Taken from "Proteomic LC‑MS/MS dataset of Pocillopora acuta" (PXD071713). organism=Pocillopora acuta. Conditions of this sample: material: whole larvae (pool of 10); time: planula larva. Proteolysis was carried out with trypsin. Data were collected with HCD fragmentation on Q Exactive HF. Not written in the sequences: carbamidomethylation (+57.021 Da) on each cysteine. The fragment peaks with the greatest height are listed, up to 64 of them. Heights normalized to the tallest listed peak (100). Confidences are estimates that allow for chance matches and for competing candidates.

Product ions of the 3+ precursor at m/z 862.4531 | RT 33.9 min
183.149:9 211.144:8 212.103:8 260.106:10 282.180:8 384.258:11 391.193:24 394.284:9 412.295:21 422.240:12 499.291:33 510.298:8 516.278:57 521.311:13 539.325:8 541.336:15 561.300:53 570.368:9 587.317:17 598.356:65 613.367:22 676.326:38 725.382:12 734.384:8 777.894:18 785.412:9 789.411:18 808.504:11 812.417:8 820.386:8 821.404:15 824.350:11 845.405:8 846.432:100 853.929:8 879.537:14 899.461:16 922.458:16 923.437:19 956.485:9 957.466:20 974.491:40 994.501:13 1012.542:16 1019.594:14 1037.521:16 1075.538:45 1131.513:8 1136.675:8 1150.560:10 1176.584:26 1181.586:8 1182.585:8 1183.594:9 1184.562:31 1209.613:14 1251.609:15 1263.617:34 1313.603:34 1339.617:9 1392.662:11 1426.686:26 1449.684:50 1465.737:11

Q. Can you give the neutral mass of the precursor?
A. (m/z − 1.00728) × 3 = 2584.337 Da.

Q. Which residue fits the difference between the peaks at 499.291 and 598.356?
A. A difference of 99.065 is observed; it matches valine (V), residue mass 99.068.

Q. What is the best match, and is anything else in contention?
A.
1. VDKGVVPLAGTVGESTTQGLDGLSER, 99%

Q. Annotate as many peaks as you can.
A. 391.19 = y3; 561.30 = y5; 676.33 = y6; 789.41 = y7; 846.43 = y8; 974.49 = y9; 1075.54 = y10; 1176.58 = y11; 1263.62 = y12; 1392.66 = y13; 1449.68 = y14; 994.50 = y20^2+; 499.29 = b5; 598.36 = b6; 879.54 = b9; 1136.68 = b12; 956.49 = y9-H2O; 957.47 = y9-NH3; 845.41 = y17-NH3^2+; 1019.59 = b11-H2O; 510.30 = b11-H2O^2+; 183.15 = int PL-CO; 211.14 = int PL; 282.18 = int PLA; 384.26 = int KGVV

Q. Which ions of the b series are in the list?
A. b5, b6, b9 and b12.

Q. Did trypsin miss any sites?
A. No cut occurred after K3, so the count is 1.